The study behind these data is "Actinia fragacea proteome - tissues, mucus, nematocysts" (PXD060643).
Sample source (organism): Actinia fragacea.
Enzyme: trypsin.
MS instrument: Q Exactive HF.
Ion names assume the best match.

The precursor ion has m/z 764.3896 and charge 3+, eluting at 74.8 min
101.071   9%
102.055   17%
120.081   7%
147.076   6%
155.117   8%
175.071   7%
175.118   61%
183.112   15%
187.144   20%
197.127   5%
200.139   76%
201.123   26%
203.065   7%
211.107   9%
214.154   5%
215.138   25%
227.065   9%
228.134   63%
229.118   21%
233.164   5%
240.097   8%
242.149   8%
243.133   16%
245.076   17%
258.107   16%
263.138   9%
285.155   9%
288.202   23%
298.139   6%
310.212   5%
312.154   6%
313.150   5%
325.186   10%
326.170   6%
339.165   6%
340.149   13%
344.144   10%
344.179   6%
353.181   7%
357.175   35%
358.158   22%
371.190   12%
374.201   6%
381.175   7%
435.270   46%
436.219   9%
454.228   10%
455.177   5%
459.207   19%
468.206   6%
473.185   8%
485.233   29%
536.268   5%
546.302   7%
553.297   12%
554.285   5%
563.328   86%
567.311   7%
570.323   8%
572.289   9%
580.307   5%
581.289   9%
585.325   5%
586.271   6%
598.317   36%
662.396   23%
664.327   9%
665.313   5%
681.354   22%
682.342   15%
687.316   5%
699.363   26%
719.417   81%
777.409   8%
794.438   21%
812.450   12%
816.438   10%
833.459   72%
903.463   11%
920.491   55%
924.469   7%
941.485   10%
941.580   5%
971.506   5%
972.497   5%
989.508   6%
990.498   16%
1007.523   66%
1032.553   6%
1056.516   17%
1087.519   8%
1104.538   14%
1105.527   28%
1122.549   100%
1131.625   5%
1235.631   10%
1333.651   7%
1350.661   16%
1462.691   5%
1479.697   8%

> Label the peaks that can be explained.
| m/z | ion |
|---|---|
| 175.118 | y1 +R |
| 288.202 | y2 +I |
| 435.270 | y3 +F |
| 563.328 | y4 +Q |
| 662.396 | y5 +V |
| 719.417 | y6 +G |
| 833.459 | y7 +N |
| 920.491 | y8 +S |
| 1007.523 | y9 +S |
| 1122.549 | y10 +D |
| 1235.631 | y11 +I |
| 1350.661 | y12 +D |
| 1479.697 | y13 +E |
| 228.134 | b2 +NL |
| 357.175 | b3 +E |
| 485.233 | b4 +Q |
| 598.317 | b5 +L |
| 699.363 | b6 +T |
| 812.450 | b7 +L |
| 941.485 | b8 +E |
| 1056.516 | b9 +D |
| 546.302 | y4-NH3 |
| 816.438 | y7-NH3 |
| 903.463 | y8-NH3 |
| 989.508 | y9-H2O |
| 990.498 | y9-NH3 |
| 1104.538 | y10-H2O |
| 1105.527 | y10-NH3 |
| 211.107 | b2-NH3 |
| 339.165 | b3-H2O |
| 340.149 | b3-NH3 |
| 468.206 | b4-NH3 |
| 580.307 | b5-H2O |
| 581.289 | b5-NH3 |
| 681.354 | b6-H2O |
| 682.342 | b6-NH3 |
| 794.438 | b7-H2O |
| 924.469 | b8-NH3 |
| 200.139 | a2 |
| 570.323 | a5 |
| 147.076 | internal-SS-CO |
| 175.071 | internal-SS |
| 187.144 | internal-LT-CO |
| 197.127 | internal-LT-H2O |
| 201.123 | internal-DI-CO |
| 203.065 | internal-DS |
| 214.154 | internal-QL-CO |
| 215.138 | internal-LT |
| 227.065 | internal-ED-H2O |
| 229.118 | internal-DI |
| 240.097 | internal-EQ-H2O |
| 242.149 | internal-QL |
| 243.133 | internal-LE |
| 245.076 | internal-ED |
| 258.107 | internal-EQ |
| 285.155 | internal-GVQ |
| 326.170 | internal-TLE-H2O |
| 344.144 | internal-DID |
| 344.179 | internal-TLE |
| 353.181 | internal-LEQ-H2O |
| 358.158 | internal-LED |
| 371.190 | internal-LEQ |
| 459.207 | internal-TLED |
| 473.185 | internal-EDID |
| 101.071 | imm Q |
| 102.055 | imm E |
| 120.081 | imm F |

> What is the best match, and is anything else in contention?
NLEQLTLEDIDSSNGVQFIR
How sure: secure, 99%
Runners-up: none

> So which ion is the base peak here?
Peak m/z 1122.549 -> y10: the last 10 residues (DSSNGVQFIR), charge 1+.

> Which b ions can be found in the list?
b2, b3, b4, b5, b6, b7, b8 and b9.